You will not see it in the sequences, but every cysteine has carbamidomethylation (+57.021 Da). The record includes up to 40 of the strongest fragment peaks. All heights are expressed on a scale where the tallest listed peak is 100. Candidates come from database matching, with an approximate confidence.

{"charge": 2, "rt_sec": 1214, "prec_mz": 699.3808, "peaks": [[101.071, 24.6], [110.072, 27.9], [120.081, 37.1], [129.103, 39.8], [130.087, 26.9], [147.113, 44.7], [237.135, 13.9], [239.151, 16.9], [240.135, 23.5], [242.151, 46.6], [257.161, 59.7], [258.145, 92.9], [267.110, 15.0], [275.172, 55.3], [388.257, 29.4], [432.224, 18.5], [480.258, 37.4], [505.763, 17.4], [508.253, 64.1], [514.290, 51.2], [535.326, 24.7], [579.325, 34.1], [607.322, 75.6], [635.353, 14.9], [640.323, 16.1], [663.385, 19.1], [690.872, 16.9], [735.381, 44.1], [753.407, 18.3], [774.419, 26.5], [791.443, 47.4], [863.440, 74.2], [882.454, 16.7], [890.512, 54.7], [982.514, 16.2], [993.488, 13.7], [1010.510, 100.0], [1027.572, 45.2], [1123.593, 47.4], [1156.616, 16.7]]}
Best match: GALEHVQQFIQK - 99%
Mods: none; Calculated mass: 1396.7463 Da; Precursor mass error: +0.5 ppm; Explained intensity: 94%; Protein match: Bifunctional protein HldE (hldE, A5F5J2); Protein's organism: Vibrio cholerae; Observed mass: 1396.747 Da
Ion assignments: 101.071: a2; 110.072: immonium H; 120.081: immonium F; 129.103: y1-H2O; 130.087: y1-NH3; 147.113: y1; 237.135: internal HV; 242.151: b3; 257.161: y2-H2O; 258.145: y2-NH3; 267.110: internal EH; 275.172: y2; 388.257: y3; 432.224: b8++; 480.258: a5; 505.763: b9++; 508.253: b5; 514.290: y8++; 535.326: y4; 579.325: a6; 607.322: b6; 635.353: y10++; 663.385: y5; 690.872: precursor-NH3++; 735.381: b7; 774.419: y6-NH3; 791.443: y6; 863.440: b8; 890.512: y7; 982.514: a9; 993.488: b9-NH3; 1010.510: b9; 1027.572: y8; 1123.593: b10; 1156.616: y9

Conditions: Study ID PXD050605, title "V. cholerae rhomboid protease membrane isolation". The sample under study is from Vibrio cholerae O1 biovar El Tor str. N16961. Cleaved with trypsin. These spectra were measured on Orbitrap Fusion Lumos.